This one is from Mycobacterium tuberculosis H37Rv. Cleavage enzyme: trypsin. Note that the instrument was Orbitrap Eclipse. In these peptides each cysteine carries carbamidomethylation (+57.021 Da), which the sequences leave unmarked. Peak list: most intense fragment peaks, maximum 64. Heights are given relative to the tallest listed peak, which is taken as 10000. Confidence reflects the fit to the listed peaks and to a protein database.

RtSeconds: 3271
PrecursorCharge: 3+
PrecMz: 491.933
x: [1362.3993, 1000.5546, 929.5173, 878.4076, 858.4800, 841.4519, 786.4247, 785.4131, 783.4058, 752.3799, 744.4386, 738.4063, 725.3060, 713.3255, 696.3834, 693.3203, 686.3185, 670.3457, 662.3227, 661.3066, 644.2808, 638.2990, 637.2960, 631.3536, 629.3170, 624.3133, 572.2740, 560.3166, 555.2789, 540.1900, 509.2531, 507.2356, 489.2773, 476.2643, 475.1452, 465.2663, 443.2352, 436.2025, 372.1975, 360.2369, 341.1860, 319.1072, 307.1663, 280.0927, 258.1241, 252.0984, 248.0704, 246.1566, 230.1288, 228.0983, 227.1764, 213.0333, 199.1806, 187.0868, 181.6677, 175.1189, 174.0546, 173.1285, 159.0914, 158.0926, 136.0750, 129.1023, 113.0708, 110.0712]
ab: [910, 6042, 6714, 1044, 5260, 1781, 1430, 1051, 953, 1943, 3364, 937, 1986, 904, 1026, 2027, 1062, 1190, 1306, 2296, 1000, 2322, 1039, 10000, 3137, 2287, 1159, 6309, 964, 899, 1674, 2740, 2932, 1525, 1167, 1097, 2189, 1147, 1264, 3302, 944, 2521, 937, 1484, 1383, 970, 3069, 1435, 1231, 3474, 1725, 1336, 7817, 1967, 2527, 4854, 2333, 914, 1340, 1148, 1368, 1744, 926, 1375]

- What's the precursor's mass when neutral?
  1472.777 Da, which is the difference m/z − 1.00728 multiplied by 3.

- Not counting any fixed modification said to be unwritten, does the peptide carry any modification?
  Modifications to report: none.

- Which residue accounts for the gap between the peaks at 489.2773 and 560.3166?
  The gap equals 71.0393 and corresponds to alanine (A), which has a residue mass of 71.0371.

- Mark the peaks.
  y1: 175.1189
y3: 360.2369
y4: 489.2773
y5: 560.3166
y6: 631.3536
y7: 744.4386
y8: 858.4800
y9: 929.5173
y9 2+: 465.2663
y10: 1000.5546
y12 2+: 624.3133
b2: 227.1764
y1-NH3: 158.0926
y8-NH3: 841.4519
b7-NH3: 713.3255
a2: 199.1806
int(SC): 248.0704
int(SCA): 319.1072

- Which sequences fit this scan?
  ILSCAANLAAEGKR [0.99]

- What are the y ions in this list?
  y1, y3, y4, y5, y6, y7, y8, y9, y10 and y12.